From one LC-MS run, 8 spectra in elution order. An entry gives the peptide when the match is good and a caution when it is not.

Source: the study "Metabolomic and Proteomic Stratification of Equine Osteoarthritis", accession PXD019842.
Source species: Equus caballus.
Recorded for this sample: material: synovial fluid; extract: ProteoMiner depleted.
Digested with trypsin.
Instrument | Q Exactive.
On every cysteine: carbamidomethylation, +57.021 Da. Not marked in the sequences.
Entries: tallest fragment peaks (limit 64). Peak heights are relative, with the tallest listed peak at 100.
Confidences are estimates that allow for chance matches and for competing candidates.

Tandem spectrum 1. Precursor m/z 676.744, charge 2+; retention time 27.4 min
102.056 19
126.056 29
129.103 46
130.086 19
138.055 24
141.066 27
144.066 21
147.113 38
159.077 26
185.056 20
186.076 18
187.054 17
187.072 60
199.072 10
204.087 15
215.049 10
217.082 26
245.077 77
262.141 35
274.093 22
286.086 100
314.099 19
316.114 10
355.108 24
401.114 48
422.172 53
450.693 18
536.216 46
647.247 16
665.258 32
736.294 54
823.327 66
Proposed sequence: no confident match

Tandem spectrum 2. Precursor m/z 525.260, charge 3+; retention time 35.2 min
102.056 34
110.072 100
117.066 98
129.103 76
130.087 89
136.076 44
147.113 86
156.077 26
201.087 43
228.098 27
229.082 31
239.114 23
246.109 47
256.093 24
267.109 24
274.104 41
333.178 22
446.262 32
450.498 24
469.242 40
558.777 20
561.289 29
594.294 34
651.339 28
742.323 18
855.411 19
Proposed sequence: none found

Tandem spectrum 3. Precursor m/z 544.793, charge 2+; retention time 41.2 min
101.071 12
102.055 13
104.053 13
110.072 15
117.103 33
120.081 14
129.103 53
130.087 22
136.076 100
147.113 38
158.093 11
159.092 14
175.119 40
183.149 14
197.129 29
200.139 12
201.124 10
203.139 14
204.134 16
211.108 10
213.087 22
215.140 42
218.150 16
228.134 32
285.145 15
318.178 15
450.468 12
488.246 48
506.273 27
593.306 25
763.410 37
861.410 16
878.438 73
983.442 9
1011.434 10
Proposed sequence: unassigned

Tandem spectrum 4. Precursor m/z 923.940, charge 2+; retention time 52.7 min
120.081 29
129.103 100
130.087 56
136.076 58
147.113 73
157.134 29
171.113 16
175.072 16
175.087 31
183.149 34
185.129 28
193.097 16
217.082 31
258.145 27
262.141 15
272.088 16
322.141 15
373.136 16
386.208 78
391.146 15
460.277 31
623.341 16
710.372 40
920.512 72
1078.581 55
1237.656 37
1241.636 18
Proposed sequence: SSDTTNYGTPISYALEK, probability 0.99
Modifications: none
Explained peaks: {"129.103": "y1-H2O", "130.087": "y1-NH3", "136.076": "imm. Y", "147.113": "y1", "157.134": "int(AL-CO)", "175.072": "b2", "185.129": "int(AL)", "217.082": "int(DT)", "258.145": "y2-H2O", "272.088": "b3-H2O", "322.141": "int(YGT)", "373.136": "b4-H2O", "391.146": "b4", "460.277": "y4", "623.341": "y5", "710.372": "y6", "920.512": "y8", "1078.581": "y10", "1241.636": "y11"}

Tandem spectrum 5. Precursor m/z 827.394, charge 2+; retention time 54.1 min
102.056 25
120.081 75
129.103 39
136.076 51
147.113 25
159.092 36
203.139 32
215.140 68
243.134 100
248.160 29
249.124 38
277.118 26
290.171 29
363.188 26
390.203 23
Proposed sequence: IEFEWNTGTNVDTK, probability 0.75
Explained peaks: {"102.056": "imm. E", "120.081": "imm. F", "129.103": "y1-H2O", "147.113": "y1", "159.092": "imm. W", "215.140": "a2", "243.134": "b2", "248.160": "y2", "249.124": "int(EF-CO)", "277.118": "int(EF)", "363.188": "y3", "390.203": "b3"}

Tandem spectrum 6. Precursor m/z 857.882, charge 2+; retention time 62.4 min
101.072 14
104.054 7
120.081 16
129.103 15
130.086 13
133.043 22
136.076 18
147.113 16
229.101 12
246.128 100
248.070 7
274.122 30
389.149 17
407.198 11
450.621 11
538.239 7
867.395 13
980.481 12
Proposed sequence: CLDSCVISLEMMEK, probability 0.99
Modifications: only the fixed ones
Explained peaks: {"104.054": "imm. M", "129.103": "y1-H2O", "130.086": "y1-NH3", "133.043": "a1", "147.113": "y1", "246.128": "a2", "248.070": "int(SC)", "274.122": "b2", "389.149": "b3", "407.198": "y3", "538.239": "y4", "867.395": "y7", "980.481": "y8"}

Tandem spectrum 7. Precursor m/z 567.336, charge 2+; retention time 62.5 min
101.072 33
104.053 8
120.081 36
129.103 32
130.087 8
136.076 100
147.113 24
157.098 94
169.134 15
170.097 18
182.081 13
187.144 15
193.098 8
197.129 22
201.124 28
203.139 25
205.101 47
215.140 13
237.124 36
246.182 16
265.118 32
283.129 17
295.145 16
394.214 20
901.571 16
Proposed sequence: not identified

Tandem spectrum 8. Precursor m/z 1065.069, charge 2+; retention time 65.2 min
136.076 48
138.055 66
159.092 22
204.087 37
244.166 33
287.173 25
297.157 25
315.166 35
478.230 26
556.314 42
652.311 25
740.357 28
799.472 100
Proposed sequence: SGGLYLPAQESQVPPFTIPK, probability 0.60
Explained peaks: {"136.076": "imm. Y", "244.166": "y2", "287.173": "a4", "297.157": "b4-H2O", "315.166": "b4", "478.230": "b5", "556.314": "int(PPFTI)", "799.472": "y7"}